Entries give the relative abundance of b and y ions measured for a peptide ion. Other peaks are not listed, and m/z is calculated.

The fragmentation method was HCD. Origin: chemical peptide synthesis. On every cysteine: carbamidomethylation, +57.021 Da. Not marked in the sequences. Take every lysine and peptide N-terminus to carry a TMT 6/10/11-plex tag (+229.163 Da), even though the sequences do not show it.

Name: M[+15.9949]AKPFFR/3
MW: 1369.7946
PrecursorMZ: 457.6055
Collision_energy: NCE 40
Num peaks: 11
175.119 100 y1
283.658 2 y4(2+)
322.187 8 y2
377.206 6 b1
403.254 12 b3(2+)
448.243 2 b2
462.287 14 y5(2+)
469.256 6 y3
497.805 100 y6(2+)
525.315 19 b5(2+)
566.309 48 y4

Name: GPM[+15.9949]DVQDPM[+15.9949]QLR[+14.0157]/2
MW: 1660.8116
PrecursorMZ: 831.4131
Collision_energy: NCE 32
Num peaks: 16
189.135 20 y1
287.192 13 b1
302.219 3 y2
430.277 2 y3
531.280 2 b3
646.307 23 b4
674.365 100 y5
688.321 2 y11(2+)
745.375 7 b5
789.392 3 y6
873.434 8 b6
917.451 4 y7
988.461 83 b7
1016.519 11 y8
1131.546 3 y9
1232.549 2 b9

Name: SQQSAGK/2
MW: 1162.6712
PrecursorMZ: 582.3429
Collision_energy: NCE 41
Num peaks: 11
317.202 56 b1
376.276 61 y1
433.297 57 y2
445.261 70 b2
504.334 26 y3
573.319 78 b3
591.366 100 y4
660.351 48 b4
719.425 21 y5
731.389 21 b5
847.484 25 y6

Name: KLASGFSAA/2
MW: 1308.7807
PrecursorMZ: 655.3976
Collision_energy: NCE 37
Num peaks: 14
161.092 9 y2
248.124 5 y3
429.794 17 b4(2+)
458.305 49 b5(2+)
531.839 70 b6(2+)
575.355 100 b7(2+)
587.428 9 b1
610.874 27 b8(2+)
700.512 4 b2
771.549 4 b3
858.581 3 b4
915.603 6 b5
1062.671 4 b6
1149.703 2 b7

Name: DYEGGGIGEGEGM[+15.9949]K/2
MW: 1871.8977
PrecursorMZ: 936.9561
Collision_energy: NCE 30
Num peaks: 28
345.197 100 b1
376.276 48 y1
476.734 1 y7(2+)
508.260 34 b2
523.311 4 y2
580.333 25 y3
637.303 67 b3
694.325 19 b4
709.375 3 y4
751.346 18 b5
764.861 1 y13(2+)
766.397 21 y5
808.367 30 b6
895.439 6 y6
921.452 35 b7
952.461 20 y7
978.473 11 b8
1065.545 2 y8
1107.516 26 b9
1122.566 4 y9
1164.537 5 b10
1179.588 4 y10
1236.609 12 y11
1293.580 18 b11
1350.601 5 b12
1365.652 3 y12
1497.636 2 b13
1528.715 5 y13